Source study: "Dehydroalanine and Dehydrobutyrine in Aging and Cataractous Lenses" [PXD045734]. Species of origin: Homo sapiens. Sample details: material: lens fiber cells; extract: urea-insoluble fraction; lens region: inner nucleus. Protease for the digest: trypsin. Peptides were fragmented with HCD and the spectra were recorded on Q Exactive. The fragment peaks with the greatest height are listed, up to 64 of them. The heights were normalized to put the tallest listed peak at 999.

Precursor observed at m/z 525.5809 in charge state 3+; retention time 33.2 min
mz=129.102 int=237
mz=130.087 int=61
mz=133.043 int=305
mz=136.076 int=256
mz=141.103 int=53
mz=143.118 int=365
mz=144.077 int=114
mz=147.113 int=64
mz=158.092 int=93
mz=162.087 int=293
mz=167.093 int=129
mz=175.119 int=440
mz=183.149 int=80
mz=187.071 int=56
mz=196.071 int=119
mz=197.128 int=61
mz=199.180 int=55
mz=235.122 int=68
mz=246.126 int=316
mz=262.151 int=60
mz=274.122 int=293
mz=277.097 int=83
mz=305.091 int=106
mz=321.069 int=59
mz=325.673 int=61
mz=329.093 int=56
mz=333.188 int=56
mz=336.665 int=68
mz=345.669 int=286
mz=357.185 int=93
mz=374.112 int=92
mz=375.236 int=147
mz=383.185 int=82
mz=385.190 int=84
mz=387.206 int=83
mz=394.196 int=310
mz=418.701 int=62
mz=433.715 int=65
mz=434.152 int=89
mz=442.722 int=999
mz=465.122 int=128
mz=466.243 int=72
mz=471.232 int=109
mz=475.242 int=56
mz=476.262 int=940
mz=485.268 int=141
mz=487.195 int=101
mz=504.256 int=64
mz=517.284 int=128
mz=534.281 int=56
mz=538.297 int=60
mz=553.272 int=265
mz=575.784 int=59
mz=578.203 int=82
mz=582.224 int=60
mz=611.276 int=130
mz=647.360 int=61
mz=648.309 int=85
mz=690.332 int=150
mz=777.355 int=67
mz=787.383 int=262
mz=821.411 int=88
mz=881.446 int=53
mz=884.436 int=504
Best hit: (+57.02)-SC(+57.02)C(+57.02)LIPPHSGAYR
Posterior probability: 90%
Modifications: carbamidomethylation on the N-terminus, carbamidomethylation on C2 and carbamidomethylation on C3 | Molecular formula: C66H103N21O20S2 | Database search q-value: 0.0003 | Protein match: Gamma-crystallin B (CRYGB, P07316) | Taxon: Homo sapiens | Precursor neutral mass: 1573.721 Da
Annotated peaks: 133.043 imm C(cam), 136.076 imm Y, 158.092 y1-NH3, 175.119 y1, 246.126 int C(+57.02)L-CO, 274.122 int C(+57.02)L, 277.097 a2, 305.091 b2, 321.069 int C(+57.02)C(+57.02), 336.665 y6-H2O 2+, 345.669 y6 2+, 385.190 y7-H2O 2+, 387.206 int C(+57.02)LI, 394.196 y7 2+, 433.715 y8-H2O 2+, 434.152 int C(+57.02)C(+57.02)L, 442.722 y8 2+, 465.122 b3, 466.243 y4, 553.272 y5, 578.203 b4, 690.332 y6, 787.383 y7, 884.436 y8